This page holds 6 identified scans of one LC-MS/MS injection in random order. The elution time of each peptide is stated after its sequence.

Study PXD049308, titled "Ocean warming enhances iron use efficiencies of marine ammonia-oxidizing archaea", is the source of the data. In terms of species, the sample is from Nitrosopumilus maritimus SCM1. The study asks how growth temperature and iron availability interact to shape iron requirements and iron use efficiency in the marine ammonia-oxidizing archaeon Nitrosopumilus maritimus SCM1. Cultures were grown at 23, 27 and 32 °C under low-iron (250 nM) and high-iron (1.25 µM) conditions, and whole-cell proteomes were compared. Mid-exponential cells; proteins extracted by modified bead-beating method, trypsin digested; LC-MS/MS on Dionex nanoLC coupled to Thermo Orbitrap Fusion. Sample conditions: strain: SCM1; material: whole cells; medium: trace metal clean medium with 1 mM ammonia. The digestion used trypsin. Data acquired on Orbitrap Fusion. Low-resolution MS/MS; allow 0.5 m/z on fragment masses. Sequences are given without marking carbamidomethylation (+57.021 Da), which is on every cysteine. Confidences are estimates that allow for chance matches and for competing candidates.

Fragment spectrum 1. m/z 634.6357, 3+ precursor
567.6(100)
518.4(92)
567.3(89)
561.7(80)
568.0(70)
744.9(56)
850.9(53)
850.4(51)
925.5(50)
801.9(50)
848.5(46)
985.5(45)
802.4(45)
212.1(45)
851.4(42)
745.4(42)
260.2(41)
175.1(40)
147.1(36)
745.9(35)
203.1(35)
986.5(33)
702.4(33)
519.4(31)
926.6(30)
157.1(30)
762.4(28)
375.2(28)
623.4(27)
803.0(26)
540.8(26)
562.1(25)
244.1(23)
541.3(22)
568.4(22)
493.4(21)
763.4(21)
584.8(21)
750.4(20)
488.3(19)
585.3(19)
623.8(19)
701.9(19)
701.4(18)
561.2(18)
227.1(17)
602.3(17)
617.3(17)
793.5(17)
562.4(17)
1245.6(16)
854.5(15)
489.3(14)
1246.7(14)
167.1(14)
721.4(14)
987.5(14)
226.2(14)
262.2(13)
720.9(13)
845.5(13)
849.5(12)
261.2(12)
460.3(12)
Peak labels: 147.1 -> y1, 260.2 -> y2, 518.4 -> y4, 848.5 -> y7, 985.5 -> y8, 493.4 -> y8²⁺, 1245.6 -> y10, 623.4 -> y10²⁺, 701.4 -> y12²⁺, 744.9 -> y13²⁺, 801.9 -> y14²⁺, 850.4 -> y15²⁺, 567.6 -> y15³⁺, 203.1 -> b2, 584.8 -> b11²⁺, 540.8 -> y9-H2O²⁺, 175.1 -> a2, 519.4 -> y4 iso1, 849.5 -> y7 iso1, 986.5 -> y8 iso1, 1246.7 -> y10 iso1
Best hit: SDPNSGVFIHNTDEEIK (0.99)
RT (min): 18.3

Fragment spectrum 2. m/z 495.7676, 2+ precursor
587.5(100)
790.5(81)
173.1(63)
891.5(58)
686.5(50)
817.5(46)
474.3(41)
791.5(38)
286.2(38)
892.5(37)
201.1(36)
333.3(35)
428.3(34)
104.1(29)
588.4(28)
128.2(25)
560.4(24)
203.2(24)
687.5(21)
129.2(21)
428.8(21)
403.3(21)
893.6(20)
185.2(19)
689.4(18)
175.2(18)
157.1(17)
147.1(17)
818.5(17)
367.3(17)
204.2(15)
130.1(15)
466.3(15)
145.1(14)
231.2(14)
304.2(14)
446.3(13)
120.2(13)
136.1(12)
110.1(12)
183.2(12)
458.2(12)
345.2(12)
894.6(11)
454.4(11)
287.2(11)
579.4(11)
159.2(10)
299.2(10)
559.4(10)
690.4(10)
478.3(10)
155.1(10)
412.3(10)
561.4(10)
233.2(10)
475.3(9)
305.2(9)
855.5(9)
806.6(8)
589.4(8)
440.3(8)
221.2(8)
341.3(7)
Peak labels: 147.1 -> y1, 333.3 -> y2, 446.3 -> y3, 560.4 -> y4, 689.4 -> y5, 790.5 -> y6, 891.5 -> y7, 201.1 -> b2, 428.3 -> y3-H2O, 183.2 -> b2-H2O, 173.1 -> a2, 403.3 -> a4, 159.2 -> imm W, 561.4 -> y4 iso1, 690.4 -> y5 iso1, 791.5 -> y6 iso1, 892.5 -> y7 iso1
Best hit: VTTENLWK (0.99)
RT (min): 18.4

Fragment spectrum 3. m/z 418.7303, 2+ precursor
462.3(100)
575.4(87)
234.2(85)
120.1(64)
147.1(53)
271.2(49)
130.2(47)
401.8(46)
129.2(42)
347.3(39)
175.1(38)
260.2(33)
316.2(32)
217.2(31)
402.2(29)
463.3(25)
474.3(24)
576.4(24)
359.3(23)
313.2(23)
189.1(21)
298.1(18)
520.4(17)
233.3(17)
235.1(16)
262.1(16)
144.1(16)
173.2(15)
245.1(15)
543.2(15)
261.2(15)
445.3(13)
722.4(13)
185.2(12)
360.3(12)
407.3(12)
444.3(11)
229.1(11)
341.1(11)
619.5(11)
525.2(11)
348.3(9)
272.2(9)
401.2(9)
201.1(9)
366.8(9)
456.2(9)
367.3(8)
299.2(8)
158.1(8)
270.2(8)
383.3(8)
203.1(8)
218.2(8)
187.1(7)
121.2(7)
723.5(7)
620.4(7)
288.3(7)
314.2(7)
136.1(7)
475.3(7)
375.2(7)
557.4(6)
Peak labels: 147.1 -> y1, 260.2 -> y2, 462.3 -> y4, 575.4 -> y5, 288.3 -> y5²⁺, 722.4 -> y6, 262.1 -> b2, 375.2 -> b3, 129.2 -> y1-H2O, 130.2 -> y1-NH3, 444.3 -> y4-H2O, 445.3 -> y4-NH3, 557.4 -> y5-H2O, 245.1 -> b2-NH3, 234.2 -> a2, 347.3 -> y3 or a3, 120.1 -> imm F, 463.3 -> y4 iso1, 576.4 -> y5 iso1, 723.5 -> y6 iso1
Best hit: NFLDSIK (0.99)
RT (min): 26.6

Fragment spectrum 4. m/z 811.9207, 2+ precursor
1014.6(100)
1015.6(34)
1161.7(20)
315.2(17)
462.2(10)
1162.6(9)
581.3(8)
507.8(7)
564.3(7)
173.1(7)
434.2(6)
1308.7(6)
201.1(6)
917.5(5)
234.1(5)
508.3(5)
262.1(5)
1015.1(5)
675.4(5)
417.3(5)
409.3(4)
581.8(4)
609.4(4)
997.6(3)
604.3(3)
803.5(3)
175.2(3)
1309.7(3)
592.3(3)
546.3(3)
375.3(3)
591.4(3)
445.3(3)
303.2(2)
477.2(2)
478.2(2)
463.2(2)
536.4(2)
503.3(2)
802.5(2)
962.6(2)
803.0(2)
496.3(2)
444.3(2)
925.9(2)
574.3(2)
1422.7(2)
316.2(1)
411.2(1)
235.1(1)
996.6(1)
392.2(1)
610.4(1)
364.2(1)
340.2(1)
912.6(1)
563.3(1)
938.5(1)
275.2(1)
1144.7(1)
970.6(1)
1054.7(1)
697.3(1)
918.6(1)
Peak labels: 175.2 -> y1, 375.3 -> y3, 503.3 -> y4, 604.3 -> y5, 675.4 -> y6, 917.5 -> y8, 1014.6 -> y9, 507.8 -> y9²⁺, 1161.7 -> y10, 1308.7 -> y11, 201.1 -> b2, 315.2 -> b3, 462.2 -> b4, 609.4 -> b5, 996.6 -> y9-H2O, 997.6 -> y9-NH3, 444.3 -> b4-H2O, 445.3 -> b4-NH3, 591.4 -> b5-H2O, 592.3 -> b5-NH3, 802.5 -> b7-H2O, 173.1 -> a2, 434.2 -> a4, 463.2 -> b4 iso1, 610.4 -> b5 iso1, 918.6 -> y8 iso1, 1162.6 -> y10 iso1, 1309.7 -> y11 iso1
Best hit: SLNFFPNQATQTVR (0.99)
RT (min): 30.2

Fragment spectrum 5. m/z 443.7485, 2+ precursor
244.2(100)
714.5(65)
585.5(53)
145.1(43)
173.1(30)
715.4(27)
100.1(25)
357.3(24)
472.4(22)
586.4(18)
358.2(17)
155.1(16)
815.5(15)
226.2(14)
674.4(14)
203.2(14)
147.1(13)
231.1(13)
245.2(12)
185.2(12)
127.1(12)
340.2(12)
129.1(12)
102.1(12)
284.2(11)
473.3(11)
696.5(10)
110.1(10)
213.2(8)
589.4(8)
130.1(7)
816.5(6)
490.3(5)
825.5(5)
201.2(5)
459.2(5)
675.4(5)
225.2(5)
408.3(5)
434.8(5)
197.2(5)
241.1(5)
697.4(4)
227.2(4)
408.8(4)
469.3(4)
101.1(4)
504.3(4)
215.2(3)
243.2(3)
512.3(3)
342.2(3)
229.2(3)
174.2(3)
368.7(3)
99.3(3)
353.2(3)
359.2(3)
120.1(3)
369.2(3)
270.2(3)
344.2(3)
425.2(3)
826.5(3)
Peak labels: 147.1 -> y1, 244.2 -> y2, 357.3 -> y3, 472.4 -> y4, 585.5 -> y5, 714.5 -> y6, 815.5 -> y7, 408.3 -> y7²⁺, 173.1 -> b2, 129.1 -> y1-H2O, 226.2 -> y2-H2O, 340.2 -> y3-NH3, 696.5 -> y6-H2O, 155.1 -> b2-H2O, 284.2 -> b3-H2O, 512.3 -> b5-H2O, 145.1 -> a2, 434.8 -> precursor-H2O²⁺, 586.4 -> y5 iso1, 715.4 -> y6 iso1, 816.5 -> y7 iso1
Best hit: ATELDLPK (0.99)
RT (min): 15.6

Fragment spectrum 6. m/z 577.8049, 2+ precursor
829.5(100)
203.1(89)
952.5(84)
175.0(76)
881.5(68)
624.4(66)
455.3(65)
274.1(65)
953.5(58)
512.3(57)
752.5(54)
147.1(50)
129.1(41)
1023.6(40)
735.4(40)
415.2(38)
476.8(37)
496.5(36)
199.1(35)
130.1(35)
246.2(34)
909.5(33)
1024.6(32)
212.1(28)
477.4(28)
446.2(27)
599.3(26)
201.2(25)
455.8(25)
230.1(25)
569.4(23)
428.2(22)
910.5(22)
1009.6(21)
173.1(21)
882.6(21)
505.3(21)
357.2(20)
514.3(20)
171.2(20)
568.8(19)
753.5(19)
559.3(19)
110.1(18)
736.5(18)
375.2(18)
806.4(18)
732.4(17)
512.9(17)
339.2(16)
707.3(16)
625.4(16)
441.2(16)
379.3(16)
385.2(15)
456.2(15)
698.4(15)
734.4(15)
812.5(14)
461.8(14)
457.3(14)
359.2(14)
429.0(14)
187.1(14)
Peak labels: 147.1 -> y1, 359.2 -> y3, 496.5 -> y4, 624.4 -> y6, 752.5 -> y7, 881.5 -> y8, 441.2 -> y8²⁺, 952.5 -> y9, 476.8 -> y9²⁺, 1023.6 -> y10, 512.3 -> y10²⁺, 203.1 -> b2, 274.1 -> b3, 909.5 -> b9, 455.3 -> b9²⁺, 129.1 -> y1-H2O, 385.2 -> b4-H2O, 514.3 -> b5-NH3, 175.0 -> a2, 375.2 -> a4, 246.2 -> a3 or y2, 568.8 -> precursor-H2O²⁺, 110.1 -> imm H, 625.4 -> y6 iso1, 753.5 -> y7 iso1, 882.6 -> y8 iso1, 910.5 -> b9 iso1, 953.5 -> y9 iso1, 1024.6 -> y10 iso1
Best hit: MAAEQGAHIVK (0.99)
RT (min): 6.4